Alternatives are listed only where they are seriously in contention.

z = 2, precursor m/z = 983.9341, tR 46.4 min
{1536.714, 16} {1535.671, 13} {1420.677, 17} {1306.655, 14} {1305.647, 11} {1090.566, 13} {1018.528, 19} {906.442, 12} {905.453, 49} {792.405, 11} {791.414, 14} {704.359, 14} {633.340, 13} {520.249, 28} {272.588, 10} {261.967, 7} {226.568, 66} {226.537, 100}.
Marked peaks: 520.25 is y5+, 633.34 is y6+ +I, 704.36 is y7+ +A, 791.41 is y8+ +S, 905.45 is y9+ +N, 1018.53 is y10+ +I, 1305.65 is y13+ +TDA, 1420.68 is y14+ +D, 1535.67 is y15+ +D, 1306.66 is y13+ M+1
First choice: GDGTTDDTDAINSAISSGNR (strong)
Formula: C75H123N25O37 | Monoisotopic mass: 1965.8512 Da | Precursor mass error: +1.3 ppm | Share of listed intensity explained: 45% | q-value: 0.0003 | Observed mass: 1965.854 Da | Order taken from the database: G1-T5, T8-A10, S16-R20

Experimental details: Organism of origin: Fomitopsis pinicola. enzyme=trypsin. Acquired on Orbitrap Exploris 480.